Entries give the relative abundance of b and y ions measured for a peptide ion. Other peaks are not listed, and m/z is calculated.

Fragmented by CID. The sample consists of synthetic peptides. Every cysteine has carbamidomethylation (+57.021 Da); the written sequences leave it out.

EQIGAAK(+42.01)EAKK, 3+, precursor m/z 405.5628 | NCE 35
(358.719,1100)[y6++] (394.237,1300)[y7++]
(422.748,9999)[y8++] (479.290,4399)[y9++]

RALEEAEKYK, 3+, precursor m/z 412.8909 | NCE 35
(147.113,1064)[y1+] (155.592,425)[y2++]
(171.118,425)[b3++] (228.146,1277)[b2+]
(235.640,213)[b4++] (300.161,851)[b5++]
(310.176,2340)[y2+] (319.679,6381)[y5++]
(335.680,638)[b6++] (341.230,7446)[b3+]
(384.200,3618)[y6++] (438.271,1915)[y3+]
(448.722,1489)[y7++] (470.272,9999)[b4+]
(505.264,851)[y8++] (545.780,2553)[b9++]
(567.314,5317)[y4+] (599.315,7021)[b5+]
(638.351,4043)[y5+] (670.352,1701)[b6+]
(767.393,1277)[y6+] (799.394,2766)[b7+]

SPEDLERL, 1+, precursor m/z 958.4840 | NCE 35
(288.203,1100)[y2+] (314.135,100)[b3+]
(417.246,2199)[y3+] (429.162,700)[b4+]
(530.330,9999)[y4+] (542.246,600)[b5+]
(645.357,6401)[y5+] (671.288,1000)[b6+]
(774.399,4199)[y6+] (827.389,5097)[b7+]
(871.452,1200)[y7+]

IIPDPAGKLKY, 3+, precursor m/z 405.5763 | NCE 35
(227.175,1100)[b2+] (388.737,200)[y7++]
(494.777,9999)[y9++]

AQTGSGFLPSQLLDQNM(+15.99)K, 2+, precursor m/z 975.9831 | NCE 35
(408.191,200)[y3+] (536.250,600)[y4+]
(546.771,100)[y9++] (649.294,300)[b7+]
(651.277,1800)[y5+] (651.840,500)[y11++]
(762.378,1899)[b8+] (764.361,900)[y6+]
(825.911,600)[y15++] (859.431,100)[b9+]
(876.435,1800)[y16++] (877.445,1000)[y7+]
(946.463,200)[b10+] (1005.503,200)[y8+]
(1074.521,300)[b11+] (1092.535,200)[y9+]
(1187.605,400)[b12+] (1189.588,9999)[y10+]
(1300.690,700)[b13+] (1302.672,2099)[y11+]
(1415.717,600)[b14+] (1449.741,400)[y12+]
(1506.762,400)[y13+] (1543.775,200)[b15+]
(1593.794,100)[y14+] (1650.816,200)[y15+]

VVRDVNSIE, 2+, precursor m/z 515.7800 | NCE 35
(148.060,1000)[y1+] (199.144,400)[b2+]
(261.145,1600)[y2+] (342.195,300)[b6++]
(348.177,700)[y3+] (355.245,1400)[b3+]
(385.711,1300)[b7++] (442.253,9301)[b8++]
(462.219,900)[y4+] (470.272,500)[b4+]
(569.341,1600)[b5+] (676.315,600)[y6+]
(683.383,2400)[b6+] (770.416,5400)[b7+]
(832.416,1100)[y7+] (883.500,9999)[b8+]

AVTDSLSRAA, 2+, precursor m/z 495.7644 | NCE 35
(161.092,800)[y2+] (171.113,900)[b2+]
(259.158,100)[y5++] (272.160,400)[b3+]
(317.193,1200)[y3+] (387.187,500)[b4+]
(404.225,3501)[y4+] (410.712,1600)[y8++]
(415.722,3798)[b8++] (451.241,9999)[b9++]
(460.246,300)[y9++] (474.219,1700)[b5+]
(517.309,800)[y5+] (587.304,1700)[b6+]
(604.341,500)[y6+] (674.336,500)[b7+]
(719.368,800)[y7+] (820.416,3300)[y8+]
(830.437,3501)[b8+] (901.474,400)[b9+]

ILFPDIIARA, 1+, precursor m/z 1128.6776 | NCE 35
(430.277,500)[y4+] (543.361,9999)[y5+]
(586.324,400)[b5+] (658.388,100)[y6+]
(699.408,1700)[b6+] (755.441,1100)[y7+]
(812.492,600)[b7+] (883.529,300)[b8+]
(902.509,1300)[y8+] (1015.594,300)[y9+]
(1039.630,5097)[b9+]